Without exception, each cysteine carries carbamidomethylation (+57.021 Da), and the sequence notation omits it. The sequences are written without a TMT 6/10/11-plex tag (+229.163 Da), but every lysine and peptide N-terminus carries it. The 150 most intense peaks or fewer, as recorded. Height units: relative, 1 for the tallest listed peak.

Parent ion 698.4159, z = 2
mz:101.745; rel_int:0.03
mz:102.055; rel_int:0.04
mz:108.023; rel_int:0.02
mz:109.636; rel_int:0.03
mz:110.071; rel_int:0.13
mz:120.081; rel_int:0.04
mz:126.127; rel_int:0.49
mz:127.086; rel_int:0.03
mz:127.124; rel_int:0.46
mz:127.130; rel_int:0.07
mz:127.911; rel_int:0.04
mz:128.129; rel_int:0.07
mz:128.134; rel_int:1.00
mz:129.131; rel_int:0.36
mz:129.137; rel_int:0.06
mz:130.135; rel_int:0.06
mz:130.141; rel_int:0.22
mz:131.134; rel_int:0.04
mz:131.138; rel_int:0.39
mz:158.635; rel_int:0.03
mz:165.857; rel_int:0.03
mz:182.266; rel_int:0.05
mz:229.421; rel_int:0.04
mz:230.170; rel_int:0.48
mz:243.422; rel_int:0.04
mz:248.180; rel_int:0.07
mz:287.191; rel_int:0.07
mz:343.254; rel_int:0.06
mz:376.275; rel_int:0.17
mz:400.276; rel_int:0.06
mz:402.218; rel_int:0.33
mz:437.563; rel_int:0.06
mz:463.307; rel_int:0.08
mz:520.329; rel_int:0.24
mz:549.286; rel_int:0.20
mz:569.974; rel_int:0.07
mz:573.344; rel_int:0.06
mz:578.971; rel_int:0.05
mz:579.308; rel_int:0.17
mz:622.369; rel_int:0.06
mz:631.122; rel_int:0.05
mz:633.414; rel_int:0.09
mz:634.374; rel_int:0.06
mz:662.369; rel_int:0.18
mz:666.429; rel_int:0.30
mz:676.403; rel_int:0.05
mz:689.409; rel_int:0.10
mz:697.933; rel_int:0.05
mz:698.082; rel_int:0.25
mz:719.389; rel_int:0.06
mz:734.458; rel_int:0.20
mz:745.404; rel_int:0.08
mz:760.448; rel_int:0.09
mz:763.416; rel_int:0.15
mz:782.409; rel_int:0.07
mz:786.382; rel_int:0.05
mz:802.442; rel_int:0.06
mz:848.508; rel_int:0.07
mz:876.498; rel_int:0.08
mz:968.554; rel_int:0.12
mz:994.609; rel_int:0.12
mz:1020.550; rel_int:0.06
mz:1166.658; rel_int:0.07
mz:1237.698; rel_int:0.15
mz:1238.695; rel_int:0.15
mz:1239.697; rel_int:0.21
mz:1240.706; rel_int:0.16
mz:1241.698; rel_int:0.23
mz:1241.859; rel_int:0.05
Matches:
1. GDFITIGSK - 0.99
Modifications: only the fixed ones
Monoisotopic mass: 1394.8175 Da
Precursor error: -0.2 ppm
Matched intensity: 64%
Cleavages seen: 8 of 8
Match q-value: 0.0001
Taxon: Felis catus
Measured neutral mass: 1394.817 Da
Stretches of unproven order: none
Annotation: 128.134 reporter ion | 126.127 reporter ion | 230.170 intact tag | 127.124 reporter ion | 131.138 reporter ion | 129.131 reporter ion | 402.218 b2 | 520.329 y3 | 130.141 reporter ion | 734.458 y5 | 549.286 b3 | 662.369 b4 | 376.275 y1 | 763.416 b5 | 994.609 y7 | 689.409 precursor-H2O^2+ | 633.414 y4 | 745.404 b5-H2O | 876.498 b6 | 463.307 y2 | 128.129 reporter ion | 287.191 b1 | 848.508 a6 | 127.130 reporter ion | 634.374 a4 | 129.137 reporter ion | 130.135 reporter ion | 1020.550 b8 | 120.081 Imm-F | 131.134 reporter ion

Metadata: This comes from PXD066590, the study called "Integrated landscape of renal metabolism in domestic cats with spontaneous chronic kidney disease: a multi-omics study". Taxon: Felis catus. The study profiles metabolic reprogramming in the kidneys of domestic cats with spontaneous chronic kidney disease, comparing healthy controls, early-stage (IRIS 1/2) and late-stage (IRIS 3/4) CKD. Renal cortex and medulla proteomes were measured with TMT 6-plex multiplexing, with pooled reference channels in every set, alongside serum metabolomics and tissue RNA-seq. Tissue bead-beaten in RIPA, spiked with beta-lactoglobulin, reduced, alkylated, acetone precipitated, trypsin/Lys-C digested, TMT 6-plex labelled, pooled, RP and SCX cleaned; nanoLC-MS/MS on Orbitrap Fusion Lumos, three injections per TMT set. Sample conditions: material: kidney medulla. Protein digestion was performed with trypsin. Data were collected on Orbitrap Fusion Lumos.